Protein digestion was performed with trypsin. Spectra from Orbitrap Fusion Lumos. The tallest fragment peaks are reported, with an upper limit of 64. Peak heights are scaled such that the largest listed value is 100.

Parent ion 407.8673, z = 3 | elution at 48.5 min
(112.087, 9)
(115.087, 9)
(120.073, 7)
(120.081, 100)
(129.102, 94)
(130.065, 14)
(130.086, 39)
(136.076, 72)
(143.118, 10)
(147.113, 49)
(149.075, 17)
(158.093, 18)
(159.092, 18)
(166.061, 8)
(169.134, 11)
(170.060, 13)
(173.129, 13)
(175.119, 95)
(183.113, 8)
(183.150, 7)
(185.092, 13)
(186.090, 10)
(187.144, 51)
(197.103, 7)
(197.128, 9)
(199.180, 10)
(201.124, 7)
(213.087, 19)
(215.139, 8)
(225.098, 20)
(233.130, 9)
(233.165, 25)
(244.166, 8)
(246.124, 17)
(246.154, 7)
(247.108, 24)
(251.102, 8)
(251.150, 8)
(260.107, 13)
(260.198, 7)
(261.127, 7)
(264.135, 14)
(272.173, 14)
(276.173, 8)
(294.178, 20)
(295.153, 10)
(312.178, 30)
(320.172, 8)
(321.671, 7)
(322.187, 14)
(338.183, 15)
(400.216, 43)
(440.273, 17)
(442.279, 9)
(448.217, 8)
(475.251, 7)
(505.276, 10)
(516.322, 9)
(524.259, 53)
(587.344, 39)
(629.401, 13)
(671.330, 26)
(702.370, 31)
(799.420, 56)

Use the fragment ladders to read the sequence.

Converting the precursor at m/z 407.8673 (3+) to neutral mass gives 1220.580 Da.

y-ion ladder, read starting at the C-terminus, from H2O plus a proton (19.018):
y1 175.119: +156.101 = R
y2 312.178: +137.059 = H
y3 440.273: +128.095 = K
y4 587.344: +147.071 = F
y5 702.370: +115.026 = D
y6 799.420: +97.050 = P
From the last y ion to the whole peptide (MH+): 422.17 = a gap of unknown composition

Putting the steps together: <gap 422.17>PDFKHR. This is not a full sequence.

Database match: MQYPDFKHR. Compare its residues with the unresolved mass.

MQY weighs 422.162, for the gap of 422.17.
Its calculated mass is 1220.576 Da, and the precursor gives 1220.580.

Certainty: 99%
Explained peaks: 112.087 imm. R-NH3, 120.081 imm. F, 136.076 imm. Y, 158.093 y1-NH3+, 175.119 y1+, 185.092 internal PD-CO, 213.087 internal PD, 260.107 b2+, 276.173 internal FK, 294.178 y4++, 295.153 y2-NH3+, 312.178 y2+, 400.216 y6++, 440.273 y3+, 587.344 y4+, 702.370 y5+, 799.420 y6+